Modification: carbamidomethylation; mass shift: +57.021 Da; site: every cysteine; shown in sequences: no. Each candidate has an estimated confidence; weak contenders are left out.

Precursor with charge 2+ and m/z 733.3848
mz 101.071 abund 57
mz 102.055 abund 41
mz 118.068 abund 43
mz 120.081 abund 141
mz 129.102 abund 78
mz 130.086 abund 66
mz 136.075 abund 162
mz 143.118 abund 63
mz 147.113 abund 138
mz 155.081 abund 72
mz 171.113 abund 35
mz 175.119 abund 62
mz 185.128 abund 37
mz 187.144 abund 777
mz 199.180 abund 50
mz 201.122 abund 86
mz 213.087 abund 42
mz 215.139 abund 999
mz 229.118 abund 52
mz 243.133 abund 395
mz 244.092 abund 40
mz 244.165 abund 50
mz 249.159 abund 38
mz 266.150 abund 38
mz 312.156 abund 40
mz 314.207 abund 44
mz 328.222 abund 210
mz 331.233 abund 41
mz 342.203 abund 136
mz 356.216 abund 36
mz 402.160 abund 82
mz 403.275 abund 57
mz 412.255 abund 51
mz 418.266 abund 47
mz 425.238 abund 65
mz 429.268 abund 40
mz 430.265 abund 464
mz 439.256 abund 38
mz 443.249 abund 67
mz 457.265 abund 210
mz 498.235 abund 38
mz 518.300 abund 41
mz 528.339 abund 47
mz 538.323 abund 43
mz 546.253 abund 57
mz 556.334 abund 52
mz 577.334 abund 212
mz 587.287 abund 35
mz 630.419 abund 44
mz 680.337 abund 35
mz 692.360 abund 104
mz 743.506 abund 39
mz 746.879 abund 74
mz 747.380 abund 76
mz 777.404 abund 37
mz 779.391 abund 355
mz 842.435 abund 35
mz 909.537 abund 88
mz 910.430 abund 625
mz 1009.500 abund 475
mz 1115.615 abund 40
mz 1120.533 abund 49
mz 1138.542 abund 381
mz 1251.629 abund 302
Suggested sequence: TLLEVMSDFPSVK
Estimated confidence: 99%
Mods: none; Elemental formula: C66H108N14O21S; Monoisotopic mass: 1464.7534 Da; Backbone bonds with an ion: 9 of 12
Matched peaks:
  102.055 imm(E)
  120.081 imm(F)
  129.102 y1-H2O
  130.086 y1-NH3
  147.113 y1
  187.144 a2
  201.122 int EV-CO
  215.139 b2
  229.118 int EV
  243.133 int LE
  328.222 b3
  342.203 int LEV
  356.216 int LLE
  412.255 y4-H2O
  429.268 a4
  430.265 y4
  439.256 b4-H2O
  457.265 b4
  528.339 a5
  538.323 b5-H2O
  556.334 b5
  577.334 y5
  692.360 y6
  779.391 y7
  910.430 y8
  1009.500 y9
  1120.533 y10-H2O
  1138.542 y10
  1251.629 y11

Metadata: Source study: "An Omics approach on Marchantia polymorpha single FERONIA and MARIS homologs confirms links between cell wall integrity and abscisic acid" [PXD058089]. The sample was obtained from Marchantia polymorpha. Sample details: run type: fraction series; material: thallus with rhizoids; pooled conditions: Tak-1, Tak-2, Mpfer-1, Mpmri-1; extract: strong cation exchange fractionation; fraction: SCX fraction 8. The digest was prepared with trypsin. The peptide ions were fragmented by HCD; the mass spectrometer was Q Exactive Plus.